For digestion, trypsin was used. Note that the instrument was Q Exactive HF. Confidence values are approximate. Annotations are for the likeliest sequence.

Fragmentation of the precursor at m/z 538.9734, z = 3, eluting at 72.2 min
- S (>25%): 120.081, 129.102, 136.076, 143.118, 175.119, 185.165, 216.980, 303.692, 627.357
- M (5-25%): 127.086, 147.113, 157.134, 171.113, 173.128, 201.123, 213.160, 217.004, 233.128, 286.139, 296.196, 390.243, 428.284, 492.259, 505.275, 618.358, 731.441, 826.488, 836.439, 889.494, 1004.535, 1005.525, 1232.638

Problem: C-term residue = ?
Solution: Arginine [R].

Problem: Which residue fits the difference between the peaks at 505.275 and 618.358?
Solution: For a gap of 113.083, the match is leucine or isoleucine (L/I), with residue mass 113.084.

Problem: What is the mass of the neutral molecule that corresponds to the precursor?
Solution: 1613.898 Da, which is the difference m/z − 1.00728 multiplied by 3.

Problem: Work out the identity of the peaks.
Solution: y1+ +R = 175.12 | y3+ +SK = 390.24 | y4+ +N(deam) = 505.28 | y5+ +L = 618.36 | y6+ +L = 731.44 | y8+ +GT = 889.49 | y9+ +D = 1004.54 | y11+ +DI = 1232.64 | b2+ +LV = 213.16 | a2+ = 185.17 | internal-AVD = 286.14

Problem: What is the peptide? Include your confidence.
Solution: LVAVDIDGTLLN(deam)SKR
How sure: near certain
Competing matches: nothing close

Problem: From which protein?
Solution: Sugar-phosphatase (yidA, A0AAX1K5X3), residues 5 to 19.

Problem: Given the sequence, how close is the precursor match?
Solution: We calculate m/z 538.9736, so the error is -0.3 ppm.